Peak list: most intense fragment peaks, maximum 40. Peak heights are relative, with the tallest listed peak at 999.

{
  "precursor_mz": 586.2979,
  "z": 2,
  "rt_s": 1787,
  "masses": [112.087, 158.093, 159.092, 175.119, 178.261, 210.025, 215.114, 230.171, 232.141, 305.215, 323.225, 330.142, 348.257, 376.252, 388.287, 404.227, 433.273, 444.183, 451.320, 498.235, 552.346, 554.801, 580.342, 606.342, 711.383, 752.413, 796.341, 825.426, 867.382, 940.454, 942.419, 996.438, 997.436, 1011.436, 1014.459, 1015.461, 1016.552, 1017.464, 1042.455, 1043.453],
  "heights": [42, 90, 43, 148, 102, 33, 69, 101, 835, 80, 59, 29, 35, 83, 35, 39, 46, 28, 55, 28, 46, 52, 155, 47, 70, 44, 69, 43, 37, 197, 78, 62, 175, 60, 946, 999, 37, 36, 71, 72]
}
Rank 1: (tmtpro)-AGFMNDGR
Chance of being right: 0.99
Runners-up: none
Elemental formula: C43[13C]7H79N13[15N]2O15S
Error: +3.1 ppm
Backbone bonds with an ion: 7 of 7
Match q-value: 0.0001
Protein: aldehyde oxidase (Aox1, G3X8P9)
Protein positions: 852-859
Neutral mass: 1170.581 Da
Assignments: imm. R-NH3 (112.087) | y1-NH3+ (158.093) | y1+ (175.119) | y2-NH3+ (215.114) | y2+ (232.141) | whole tag (305.215) | y3-NH3+ (330.142) | a1+ (348.257) | b1+ (376.252) | b2+ (433.273) | y4-NH3+ (444.183) | a3+ (552.346) | b3+ (580.342) | b4+ (711.383) | y7+ (796.341) | b5+ (825.426) | b6+ (940.454)

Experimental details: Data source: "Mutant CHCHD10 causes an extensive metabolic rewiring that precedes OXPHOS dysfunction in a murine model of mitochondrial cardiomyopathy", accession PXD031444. The sample was taken from Mus musculus. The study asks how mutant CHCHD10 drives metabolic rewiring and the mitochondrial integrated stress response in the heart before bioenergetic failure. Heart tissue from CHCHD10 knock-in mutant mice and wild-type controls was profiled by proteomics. Sample conditions: material: heart. Protease used: trypsin. The spectra come from Orbitrap Fusion Lumos, and fragmentation was by HCD.